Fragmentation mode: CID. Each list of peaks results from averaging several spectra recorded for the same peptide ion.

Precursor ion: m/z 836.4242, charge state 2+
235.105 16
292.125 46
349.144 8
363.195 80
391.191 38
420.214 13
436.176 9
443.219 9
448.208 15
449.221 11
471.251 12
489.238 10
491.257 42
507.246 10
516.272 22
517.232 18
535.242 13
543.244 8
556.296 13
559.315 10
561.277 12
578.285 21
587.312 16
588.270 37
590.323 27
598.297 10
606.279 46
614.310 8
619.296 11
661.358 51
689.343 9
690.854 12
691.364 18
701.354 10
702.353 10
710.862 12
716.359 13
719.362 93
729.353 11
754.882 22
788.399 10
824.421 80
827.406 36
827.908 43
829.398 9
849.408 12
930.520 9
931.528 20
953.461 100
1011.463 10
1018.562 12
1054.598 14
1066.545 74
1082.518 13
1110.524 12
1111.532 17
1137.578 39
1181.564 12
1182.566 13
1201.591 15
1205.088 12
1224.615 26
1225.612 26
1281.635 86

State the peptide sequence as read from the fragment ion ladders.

The precursor is at m/z 836.4242, its charge is 2+, and its neutral mass is 1670.834 Da.

The y ions, taken from the C-terminus, build up from water plus a proton (19.018):
y ion 491.257: +472.239 = unidentified residues
y ion 590.323: +99.066 = V
y ion 661.358: +71.035 = A
y ion 824.421: +163.063 = Y
y ion 953.461: +129.040 = E
y ion 1066.545: +113.084 = L/I
y ion 1137.578: +71.033 = A
y ion 1224.615: +87.037 = S
y ion 1281.635: +57.020 = G
What is left from the last y ion to MH+: 390.21 = unidentified residues

b ladder as read from the N-terminus, with a proton (1.007) as the base:
b2 235.105: +234.098 = a gap (could be A + Y, or F + S, or H + P, in either order)
b3 292.125: +57.020 = G
b4 391.191: +99.066 = V
b5 448.208: +57.017 = G
b6 535.242: +87.034 = S
b7 606.279: +71.037 = A
b8 719.362: +113.083 = L/I
b10 1011.463: +292.101 = a gap (could be E + Y, in either order)
b12 1181.564: +170.101 = a gap (could be A + V, or G + L/I, in either order)
Step from the last b ion to MH+ less water: 472.27 = unidentified residues

That gives {234.098}GVGSALEYAV{472.239}; these steps do not settle the rest. Any L could be I.

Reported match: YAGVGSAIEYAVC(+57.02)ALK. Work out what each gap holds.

The gap of 234.098 is YA, calculated 234.100.
The gap of 472.239 is C(+57.02)ALK, calculated 472.247.
The peptide's calculated mass is 1670.834 Da.

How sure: 99%
Identified fragments:
953.461  y8
719.362  b8
1281.635  y12
824.421  y7
363.195  a4
1066.545  y9
661.358  y6
606.279  b7
292.125  b3
827.908  parent-NH3²⁺
491.257  y4
1137.578  y10
391.191  b4
588.270  b7-H2O
827.406  parent-H2O²⁺
590.323  y5
1225.612  y11 13C
1224.615  y11
754.882  y15²⁺
578.285  a7
517.232  b6-H2O
691.364  a8
235.105  b2
448.208  b5
535.242  b6
1182.566  b12 13C
420.214  a5
1181.564  b12
690.854  y13²⁺
507.246  a6
701.354  b8-H2O
1011.463  b10